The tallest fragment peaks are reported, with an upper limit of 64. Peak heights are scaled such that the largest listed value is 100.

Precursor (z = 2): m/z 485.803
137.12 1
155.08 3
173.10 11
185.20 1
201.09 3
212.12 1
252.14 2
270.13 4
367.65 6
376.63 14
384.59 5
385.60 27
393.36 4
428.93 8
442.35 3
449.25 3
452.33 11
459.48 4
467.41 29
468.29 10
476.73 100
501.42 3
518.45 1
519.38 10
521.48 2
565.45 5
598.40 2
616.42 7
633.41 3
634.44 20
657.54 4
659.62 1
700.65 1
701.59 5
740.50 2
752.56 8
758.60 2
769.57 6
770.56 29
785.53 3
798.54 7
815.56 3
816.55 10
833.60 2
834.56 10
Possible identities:
#1 SIK(+8)DLK(+8)DK(+8) [very high]
Modifications: a heavy SILAC label on K3, a heavy SILAC label on K6 and a heavy SILAC label on K8
Chemical formula: C23[13C]18H75N5[15N]6O14
Theoretical neutral mass: 969.5921 Da
From protein: Formate--tetrahydrofolate ligase (fhs, A6QHR5)
Residues: 211-218
Neutral mass: 969.591 Da
Order taken from the database: none
Interpreted peaks:
155.08 → y(1)+
270.13 → y(2)+
519.38 → y(4)+
634.44 → y(5)+
770.56 → y(6)+
442.35 → y(7)++
201.09 → b(2)+
452.33 → b(4)+
565.45 → b(5)+
701.59 → b(6)+
816.55 → b(7)+
501.42 → y(4)-H2O+
616.42 → y(5)-H2O+
752.56 → y(6)-H2O+
798.54 → b(7)-H2O+
173.10 → a(2)+
476.73 → parent-H2O++

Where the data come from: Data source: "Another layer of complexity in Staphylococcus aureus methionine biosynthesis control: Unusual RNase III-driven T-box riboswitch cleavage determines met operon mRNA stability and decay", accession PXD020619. This one is from Staphylococcus aureus subsp. aureus str. Newman. The sample was digested using trypsin. Low-resolution MS/MS; allow 0.5 m/z on fragment masses.